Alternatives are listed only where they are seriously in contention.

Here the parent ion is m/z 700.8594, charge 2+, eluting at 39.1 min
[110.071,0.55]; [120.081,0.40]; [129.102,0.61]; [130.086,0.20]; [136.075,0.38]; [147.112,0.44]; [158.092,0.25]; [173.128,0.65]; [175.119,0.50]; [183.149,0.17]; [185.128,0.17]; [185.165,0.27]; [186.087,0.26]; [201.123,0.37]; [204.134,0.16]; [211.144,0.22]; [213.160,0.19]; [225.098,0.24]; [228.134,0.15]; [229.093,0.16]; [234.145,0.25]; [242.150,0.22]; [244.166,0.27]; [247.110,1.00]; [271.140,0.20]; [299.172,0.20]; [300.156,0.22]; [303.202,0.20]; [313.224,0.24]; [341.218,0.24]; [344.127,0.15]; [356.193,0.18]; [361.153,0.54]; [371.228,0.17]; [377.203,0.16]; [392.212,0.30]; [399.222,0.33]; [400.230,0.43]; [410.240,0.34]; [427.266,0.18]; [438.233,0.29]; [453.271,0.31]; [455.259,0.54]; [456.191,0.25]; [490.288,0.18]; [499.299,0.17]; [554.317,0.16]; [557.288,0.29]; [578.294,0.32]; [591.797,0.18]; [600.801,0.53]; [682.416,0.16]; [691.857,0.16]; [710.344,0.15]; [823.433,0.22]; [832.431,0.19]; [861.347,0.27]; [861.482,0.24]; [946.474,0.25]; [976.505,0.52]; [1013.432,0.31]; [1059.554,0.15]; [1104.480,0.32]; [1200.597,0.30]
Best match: SISHDGLLWGTSK
Match probability: 0.99
PTMs: none | Matched intensity: 36% | Cleavages seen: 9 of 12
Peak annotations: imm. H at 110.071, y1-18 at 129.102, y1-17 at 130.086, y1 at 147.112, a2 at 173.128, b2 at 201.123, y2 at 234.145, y4 at 392.212, internal DGLL at 399.222, y10^2+ at 557.288, y5 at 578.294, y11-18^2+ at 591.797, y11^2+ at 600.801, parent-18^2+ at 691.857, b7 at 710.344, b8 at 823.433, y8 at 861.482, y9 at 976.505, y11 at 1200.597

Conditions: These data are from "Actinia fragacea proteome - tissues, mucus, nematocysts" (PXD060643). The sample was taken from Actinia fragacea. Conditions of this sample: material: nematocysts; extract: SDT buffer protein extract, trypsin digest. Protein cleavage by trypsin. What were the spectra measured on? Q Exactive HF.